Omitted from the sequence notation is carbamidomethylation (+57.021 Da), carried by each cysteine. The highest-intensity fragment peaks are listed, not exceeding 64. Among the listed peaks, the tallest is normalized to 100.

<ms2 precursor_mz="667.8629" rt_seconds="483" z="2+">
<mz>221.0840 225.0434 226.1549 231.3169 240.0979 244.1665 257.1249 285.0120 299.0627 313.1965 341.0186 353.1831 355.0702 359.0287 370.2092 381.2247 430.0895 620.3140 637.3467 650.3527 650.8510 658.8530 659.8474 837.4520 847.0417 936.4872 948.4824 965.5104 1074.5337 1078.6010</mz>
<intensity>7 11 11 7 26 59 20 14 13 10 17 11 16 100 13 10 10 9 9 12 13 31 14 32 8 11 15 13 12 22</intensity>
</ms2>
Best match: QQLQK[+72.0211]QQHPK (prob. 75%)
Peak identities: 244.17 y2 | 381.22 y3 | 637.35 y5 | 837.45 y6 | 965.51 y7 | 1078.60 y8 | 257.12 b2 | 370.21 b3 | 226.15 y2-H2O | 620.31 y5-NH3 | 948.48 y7-NH3 | 240.10 b2-NH3 | 353.18 b3-NH3 | 936.49 b7-H2O | 1074.53 b8-NH3 | 658.85 prec-H2O^2

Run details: Source organism: Homo sapiens. The protease used was trypsin. Fragmentation by HCD; spectra measured on Q Exactive HF.